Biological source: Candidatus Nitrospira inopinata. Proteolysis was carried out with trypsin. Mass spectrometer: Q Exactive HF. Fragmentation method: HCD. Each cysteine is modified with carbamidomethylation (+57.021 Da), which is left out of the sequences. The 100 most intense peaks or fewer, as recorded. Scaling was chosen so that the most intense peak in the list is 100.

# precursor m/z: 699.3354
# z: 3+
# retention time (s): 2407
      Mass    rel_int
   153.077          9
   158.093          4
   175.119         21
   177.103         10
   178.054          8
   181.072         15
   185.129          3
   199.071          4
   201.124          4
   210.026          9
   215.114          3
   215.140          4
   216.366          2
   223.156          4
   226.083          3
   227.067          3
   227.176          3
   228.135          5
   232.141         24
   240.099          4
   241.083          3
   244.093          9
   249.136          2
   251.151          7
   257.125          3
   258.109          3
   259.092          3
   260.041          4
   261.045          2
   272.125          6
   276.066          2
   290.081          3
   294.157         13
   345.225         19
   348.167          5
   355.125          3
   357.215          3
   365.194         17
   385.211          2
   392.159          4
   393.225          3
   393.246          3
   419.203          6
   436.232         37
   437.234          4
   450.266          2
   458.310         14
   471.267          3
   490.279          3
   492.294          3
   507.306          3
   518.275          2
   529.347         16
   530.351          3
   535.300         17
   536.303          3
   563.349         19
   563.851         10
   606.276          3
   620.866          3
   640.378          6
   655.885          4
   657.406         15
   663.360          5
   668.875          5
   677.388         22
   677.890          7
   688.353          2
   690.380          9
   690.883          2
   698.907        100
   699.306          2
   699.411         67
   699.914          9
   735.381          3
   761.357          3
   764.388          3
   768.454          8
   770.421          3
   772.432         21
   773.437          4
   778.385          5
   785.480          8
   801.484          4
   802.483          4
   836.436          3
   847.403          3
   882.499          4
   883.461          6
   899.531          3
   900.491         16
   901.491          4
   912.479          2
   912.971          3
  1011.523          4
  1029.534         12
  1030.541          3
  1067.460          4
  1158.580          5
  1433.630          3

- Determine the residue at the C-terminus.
  Arginine [R].

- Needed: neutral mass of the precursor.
  Evaluating 3 × (m/z − 1.00728) gives 2094.984 Da.

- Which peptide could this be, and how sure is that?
  [Carbamyl]-HIAAVQDCEEQDQALLGR
Probability: 90%

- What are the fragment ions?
  * 436.232 = b(4)
* 232.141 = y(2)
* 772.432 = y(7)
* 175.119 = y(1)
* 345.225 = y(3)
* 365.194 = b(3)
* 535.300 = b(5)
* 900.491 = y(8)
* 529.347 = y(5)
* 657.406 = y(6)
* 181.072 = b(1)
* 458.310 = y(4)
* 294.157 = b(2)
* 1029.534 = y(9)
* 153.077 = a(1)
* 244.093 = int. QD
* 640.378 = y(6)-NH3
* 883.461 = y(8)-NH3
* 228.135 = int. VQ
* 663.360 = b(6)
* 778.385 = b(7)
* 1158.580 = y(10)
* 437.234 = b(4) isotope
* 773.437 = y(7) isotope
* 901.491 = y(8) isotope
* 1067.460 = b(9)
* 1011.523 = y(9)-H2O
* 158.093 = y(1)-NH3
* 240.099 = int. EQ-H2O
* 1030.541 = y(9) isotope
* 507.306 = a(5)
* 241.083 = int. EE-H2O
* 290.081 = int. CE
* 259.092 = int. EE
* 258.109 = int. EQ
* 215.114 = y(2)-NH3
* 536.303 = b(5) isotope
* 761.357 = b(7)-NH3
* 227.176 = int. LL
* 1433.630 = y(12)
* 530.351 = y(5) isotope
* 185.129 = int. IA
* 276.066 = int. DC